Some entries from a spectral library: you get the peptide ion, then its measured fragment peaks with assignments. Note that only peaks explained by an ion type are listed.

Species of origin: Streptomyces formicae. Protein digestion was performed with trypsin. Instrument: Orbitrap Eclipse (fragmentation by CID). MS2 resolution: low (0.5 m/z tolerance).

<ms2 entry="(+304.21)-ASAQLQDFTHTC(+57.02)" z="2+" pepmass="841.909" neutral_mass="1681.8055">
<Mz>376.18 399.12 417.15 500.18 518.20 647.25 662.41 665.25 693.45 702.34 743.87 752.97 775.46 780.37 781.38 832.98 903.52 1018.58 1165.62 1248.65 1266.65 1267.73 1307.55 1403.69</Mz>
<height>0.06 0.09 0.11 0.05 0.06 0.06 0.10 0.12 0.21 0.29 0.09 0.70 0.11 0.07 0.04 1.00 0.10 0.34 0.27 0.11 0.45 0.07 0.11 0.04</height>
<annotation>"b1" "y3-H2O" "y3" "y4-H2O" "y4" "y5-H2O" "b4" "y5" "b10-H2O 2+" "b10 2+" "b11-H2O 2+" "b11 2+" "b5" "y6" "y6 iso1" "precursor-H2O 2+" "b6" "b7" "b8" "b9-H2O" "b9" "b9 iso1" "y11" "b10"</annotation>
</ms2>
Posterior probability: 99%